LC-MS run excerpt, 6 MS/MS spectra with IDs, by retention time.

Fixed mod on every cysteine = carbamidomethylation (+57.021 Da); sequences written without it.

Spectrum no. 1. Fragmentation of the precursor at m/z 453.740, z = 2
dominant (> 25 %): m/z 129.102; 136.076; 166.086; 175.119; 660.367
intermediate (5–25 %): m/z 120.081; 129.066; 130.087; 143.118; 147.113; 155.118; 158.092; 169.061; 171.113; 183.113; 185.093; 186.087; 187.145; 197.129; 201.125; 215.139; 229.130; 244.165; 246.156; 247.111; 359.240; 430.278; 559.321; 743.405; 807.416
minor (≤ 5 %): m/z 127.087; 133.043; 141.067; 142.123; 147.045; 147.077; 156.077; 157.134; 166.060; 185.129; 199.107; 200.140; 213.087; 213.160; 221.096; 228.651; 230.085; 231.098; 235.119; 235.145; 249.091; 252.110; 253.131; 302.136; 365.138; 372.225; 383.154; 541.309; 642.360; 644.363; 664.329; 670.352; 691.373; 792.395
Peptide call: VM(+15.99)TEALAR
P(correct): 0.99
Other contenders: -
Peak labels: 158.092 = y1-NH3 | 175.119 = y1 | 183.113 = b2-CH4SO | 229.130 = y2-NH3 | 246.156 = y2 | 247.111 = b2 | 302.136 = internal TEA | 359.240 = y3 | 430.278 = y4 | 541.309 = y5-H2O | 559.321 = y5 | 642.360 = y6-H2O | 660.367 = y6 | 743.405 = y7-CH4SO

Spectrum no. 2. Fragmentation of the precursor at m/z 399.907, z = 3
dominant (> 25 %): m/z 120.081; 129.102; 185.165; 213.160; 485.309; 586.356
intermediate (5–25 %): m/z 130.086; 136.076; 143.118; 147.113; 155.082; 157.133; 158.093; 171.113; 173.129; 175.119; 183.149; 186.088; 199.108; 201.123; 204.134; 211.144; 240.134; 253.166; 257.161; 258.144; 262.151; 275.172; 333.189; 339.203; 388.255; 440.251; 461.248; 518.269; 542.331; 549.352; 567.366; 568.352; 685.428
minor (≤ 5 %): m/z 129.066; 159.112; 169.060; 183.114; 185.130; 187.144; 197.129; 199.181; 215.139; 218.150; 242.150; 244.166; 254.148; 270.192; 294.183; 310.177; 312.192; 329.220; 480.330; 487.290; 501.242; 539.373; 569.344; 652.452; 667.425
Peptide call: IRPISIGQASR
P(correct): 0.99
Other contenders: -
Peak labels: 158.093 = y1-NH3 | 175.119 = y1 | 253.166 = b2-NH3 | 262.151 = y2 | 270.192 = b2 | 310.177 = y9+++ | 333.189 = y3 | 461.248 = y4 | 480.330 = b4 | 501.242 = y5-NH3 | 518.269 = y5 | 549.352 = b5-H2O | 567.366 = b5

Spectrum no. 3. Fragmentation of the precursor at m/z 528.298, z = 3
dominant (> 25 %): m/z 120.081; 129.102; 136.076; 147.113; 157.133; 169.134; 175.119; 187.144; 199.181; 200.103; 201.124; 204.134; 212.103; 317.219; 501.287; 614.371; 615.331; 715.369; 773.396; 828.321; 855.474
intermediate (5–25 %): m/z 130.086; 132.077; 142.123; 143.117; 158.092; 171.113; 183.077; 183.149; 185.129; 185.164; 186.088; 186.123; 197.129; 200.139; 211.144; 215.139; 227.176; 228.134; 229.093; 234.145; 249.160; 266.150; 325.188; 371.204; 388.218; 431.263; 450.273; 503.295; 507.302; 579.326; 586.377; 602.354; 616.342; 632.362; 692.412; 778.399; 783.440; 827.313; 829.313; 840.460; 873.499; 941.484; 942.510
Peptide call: KCVILPVSAPFHSK
P(correct): 0.99
Other contenders: -
Peak labels: 120.081 = imm F | 129.102 = y1-H2O | 130.086 = y1-NH3 | 147.113 = y1 | 234.145 = y2 | 371.204 = y3 | 501.287 = b4 | 586.377 = a5 | 614.371 = b5 | 615.331 = y5 | 773.396 = y7

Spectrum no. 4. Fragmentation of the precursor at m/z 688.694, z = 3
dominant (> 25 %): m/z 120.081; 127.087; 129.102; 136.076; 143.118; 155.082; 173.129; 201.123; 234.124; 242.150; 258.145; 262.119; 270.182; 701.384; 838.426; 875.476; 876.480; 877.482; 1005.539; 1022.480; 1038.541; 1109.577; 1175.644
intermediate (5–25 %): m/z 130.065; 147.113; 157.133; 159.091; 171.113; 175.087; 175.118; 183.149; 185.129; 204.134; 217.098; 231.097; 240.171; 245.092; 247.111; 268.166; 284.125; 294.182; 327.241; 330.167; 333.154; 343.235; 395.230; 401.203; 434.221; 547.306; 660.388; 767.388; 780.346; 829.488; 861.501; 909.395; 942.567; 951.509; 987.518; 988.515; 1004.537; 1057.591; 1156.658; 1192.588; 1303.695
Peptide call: NFATEVVM(+15.99)VDIKPGLTEGK
P(correct): 0.99
Other contenders: -
Peak labels: 120.081 = imm F | 129.102 = y1-H2O | 147.113 = y1 | 204.134 = y2 | 234.124 = a2 | 245.092 = b2-NH3 | 262.119 = b2 | 268.166 = internal PGL | 330.167 = internal TEV | 333.154 = b3 | 401.203 = internal ATEV | 434.221 = y4 | 547.306 = y5 | 701.384 = y7 | 942.567 = y9 | 1057.591 = y10 | 1156.658 = y11 | 1303.695 = y12

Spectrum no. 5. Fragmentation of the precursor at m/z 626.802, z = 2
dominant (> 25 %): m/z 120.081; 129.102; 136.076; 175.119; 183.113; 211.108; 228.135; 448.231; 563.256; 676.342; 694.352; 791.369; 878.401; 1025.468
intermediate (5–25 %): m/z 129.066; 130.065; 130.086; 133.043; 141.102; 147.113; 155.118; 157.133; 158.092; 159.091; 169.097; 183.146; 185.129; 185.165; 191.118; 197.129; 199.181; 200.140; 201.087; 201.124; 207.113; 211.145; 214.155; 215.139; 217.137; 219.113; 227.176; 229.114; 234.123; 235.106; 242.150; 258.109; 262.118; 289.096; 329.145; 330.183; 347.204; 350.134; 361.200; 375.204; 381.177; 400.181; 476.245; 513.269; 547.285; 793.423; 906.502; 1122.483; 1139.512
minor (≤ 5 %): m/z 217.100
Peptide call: LNFSDIDSWR
P(correct): 0.99
Other contenders: -
Peak labels: 120.081 = imm F | 158.092 = y1-NH3 | 159.091 = imm W | 175.119 = y1 | 200.140 = a2 | 207.113 = internal FS-CO | 211.108 = b2-NH3 | 228.135 = b2 | 234.123 = internal NF-CO | 235.106 = internal FS | 262.118 = internal NF | 347.204 = a3 | 350.134 = internal FSD | 361.200 = y2 | 375.204 = b3 | 448.231 = y3 | 563.256 = y4 | 676.342 = y5 | 791.369 = y6 | 878.401 = y7 | 1025.468 = y8 | 1122.483 = y9-NH3 | 1139.512 = y9

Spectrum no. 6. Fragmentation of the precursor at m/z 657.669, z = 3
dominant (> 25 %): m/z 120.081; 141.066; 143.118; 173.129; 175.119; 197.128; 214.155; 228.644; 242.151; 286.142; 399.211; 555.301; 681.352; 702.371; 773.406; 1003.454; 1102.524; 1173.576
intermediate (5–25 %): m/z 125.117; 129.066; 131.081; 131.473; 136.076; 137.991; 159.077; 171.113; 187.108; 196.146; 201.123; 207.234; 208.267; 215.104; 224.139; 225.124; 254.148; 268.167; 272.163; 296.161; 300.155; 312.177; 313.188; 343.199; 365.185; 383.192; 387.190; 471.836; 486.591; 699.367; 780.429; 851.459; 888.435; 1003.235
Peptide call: QLASLADVAVDDAFGVSHR
P(correct): 0.99
Other contenders: -
Peak labels: 120.081 = imm F | 131.081 = internal AS-CO | 141.066 = internal AS-H2O | 143.118 = internal VA-CO | 159.077 = internal AS | 171.113 = internal VA | 173.129 = internal SL-CO | 175.119 = y1 | 187.108 = internal VS | 201.123 = internal SL | 214.155 = a2 | 215.104 = internal DV | 224.139 = b2-H2O | 225.124 = b2-NH3 | 242.151 = b2 | 254.148 = internal LAS-H2O | 272.163 = internal LAS | 286.142 = internal ADV | 296.161 = b3-NH3 | 300.155 = internal LAD | 312.177 = y2 | 313.188 = b3 | 343.199 = internal ASLA | 383.192 = b4-NH3 | 387.190 = internal SLAD | 399.211 = y3 | 555.301 = y5 | 681.352 = b7-H2O | 699.367 = b7 | 702.371 = y6 | 773.406 = y7 | 780.429 = b8-H2O | 851.459 = b9-H2O | 888.435 = y8 | 1003.454 = y9 | 1102.524 = y10 | 1173.576 = y11

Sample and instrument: Peptides were produced with trypsin as the protease. The measurements used Q Exactive HF as the mass spectrometer and HCD for fragmentation.